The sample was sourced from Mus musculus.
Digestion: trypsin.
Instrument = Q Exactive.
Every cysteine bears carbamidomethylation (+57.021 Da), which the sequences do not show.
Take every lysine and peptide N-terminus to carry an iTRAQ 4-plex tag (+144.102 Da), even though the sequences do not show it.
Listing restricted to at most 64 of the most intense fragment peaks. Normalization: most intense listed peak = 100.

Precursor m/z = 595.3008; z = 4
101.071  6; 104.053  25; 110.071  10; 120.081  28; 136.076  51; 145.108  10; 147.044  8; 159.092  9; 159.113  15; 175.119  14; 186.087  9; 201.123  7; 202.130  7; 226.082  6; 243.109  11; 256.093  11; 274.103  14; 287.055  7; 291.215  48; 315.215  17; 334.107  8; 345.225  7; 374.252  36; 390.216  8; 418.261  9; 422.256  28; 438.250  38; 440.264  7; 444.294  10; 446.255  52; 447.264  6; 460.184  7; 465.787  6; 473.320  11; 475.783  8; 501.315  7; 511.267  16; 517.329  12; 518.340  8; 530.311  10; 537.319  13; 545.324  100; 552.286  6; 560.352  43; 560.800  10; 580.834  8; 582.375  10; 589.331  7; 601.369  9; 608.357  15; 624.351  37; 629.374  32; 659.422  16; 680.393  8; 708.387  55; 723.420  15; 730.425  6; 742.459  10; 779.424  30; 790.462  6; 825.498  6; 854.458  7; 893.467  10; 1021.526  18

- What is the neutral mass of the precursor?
  From (m/z − 1.00728) × 4 we get 2377.174 Da.

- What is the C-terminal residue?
  K, lysine.

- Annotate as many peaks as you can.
  291.215: y1 +K
438.250: y2 +M[+15.9949]
537.319: y3 +V
624.351: y4 +S
723.420: y5 +V
854.458: y6 +M
202.130: b1 +G
315.215: b2 +L
446.255: b3 +M
545.324: b4 +V
708.387: b5 +Y
779.424: b6 +A
893.467: b7 +N
1021.526: b8 +Q
374.252: y2-CH4SO
473.320: y3-CH4SO
560.352: y4-CH4SO
659.422: y5-CH4SO
790.462: y6-CH4SO
418.261: a3
517.329: a4
680.393: a5
186.087: internal AN
243.109: internal NQ
256.093: internal ASD-H2O
274.103: internal ASD
334.107: internal SDM
101.071: immonium Q
104.053: immonium M
136.076: immonium Y
145.108: tag ion

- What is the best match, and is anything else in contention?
  GLMVYANQVASDMMVSVM[+15.9949]K (confidence 99%)